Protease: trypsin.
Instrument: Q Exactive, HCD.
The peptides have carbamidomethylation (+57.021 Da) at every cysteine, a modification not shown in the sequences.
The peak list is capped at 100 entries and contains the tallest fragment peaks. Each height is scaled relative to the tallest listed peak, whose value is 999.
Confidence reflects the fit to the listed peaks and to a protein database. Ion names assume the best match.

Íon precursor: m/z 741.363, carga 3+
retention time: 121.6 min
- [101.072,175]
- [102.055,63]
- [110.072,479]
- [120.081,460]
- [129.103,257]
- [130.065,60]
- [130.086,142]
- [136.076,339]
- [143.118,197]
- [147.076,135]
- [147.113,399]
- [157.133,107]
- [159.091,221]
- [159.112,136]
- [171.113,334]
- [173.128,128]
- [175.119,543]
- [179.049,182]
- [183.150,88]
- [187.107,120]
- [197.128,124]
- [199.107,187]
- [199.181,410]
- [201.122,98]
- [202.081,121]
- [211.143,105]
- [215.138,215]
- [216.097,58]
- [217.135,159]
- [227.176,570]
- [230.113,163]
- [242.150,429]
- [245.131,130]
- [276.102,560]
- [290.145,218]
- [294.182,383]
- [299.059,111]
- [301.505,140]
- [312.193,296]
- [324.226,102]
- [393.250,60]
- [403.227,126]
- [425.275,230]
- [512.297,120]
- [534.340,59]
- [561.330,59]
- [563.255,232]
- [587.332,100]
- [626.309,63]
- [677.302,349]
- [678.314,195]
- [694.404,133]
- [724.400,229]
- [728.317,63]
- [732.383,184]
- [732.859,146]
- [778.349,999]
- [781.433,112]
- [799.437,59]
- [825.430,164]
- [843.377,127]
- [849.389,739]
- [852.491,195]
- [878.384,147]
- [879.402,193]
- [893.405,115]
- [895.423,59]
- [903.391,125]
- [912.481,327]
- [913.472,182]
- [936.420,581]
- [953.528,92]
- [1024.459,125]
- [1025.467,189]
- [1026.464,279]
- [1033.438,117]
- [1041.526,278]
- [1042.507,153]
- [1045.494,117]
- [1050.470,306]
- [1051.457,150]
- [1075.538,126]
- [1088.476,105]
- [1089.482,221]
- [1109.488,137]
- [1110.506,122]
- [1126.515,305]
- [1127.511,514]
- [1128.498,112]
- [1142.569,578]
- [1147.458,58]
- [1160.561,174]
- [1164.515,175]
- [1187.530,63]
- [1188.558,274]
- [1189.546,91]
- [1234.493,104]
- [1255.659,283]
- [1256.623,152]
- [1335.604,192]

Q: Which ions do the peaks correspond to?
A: 175.12: y1, 290.15: y2, 403.23: y3, 563.26: y4, 677.30: y5, 778.35: y6, 849.39: y7, 936.42: y8, 1050.47: y9, 1164.52: y10, 199.11: b2, 312.19: b3, 425.28: b4, 1033.44: y9-NH3, 1147.46: y10-NH3, 1234.49: y11-NH3, 294.18: b3-H2O, 694.40: b7-H2O, 781.43: b8-H2O, 852.49: b9-H2O, 953.53: b10-H2O, 171.11: a2, 324.23: PLL internal

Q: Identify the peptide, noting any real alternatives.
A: TPLLSSLSATSNNSATNCIDR - confident, 99%

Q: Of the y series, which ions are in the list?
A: y1, y2, y3, y4, y5, y6, y7, y8, y9 and y10.

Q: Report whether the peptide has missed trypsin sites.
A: No missed sites.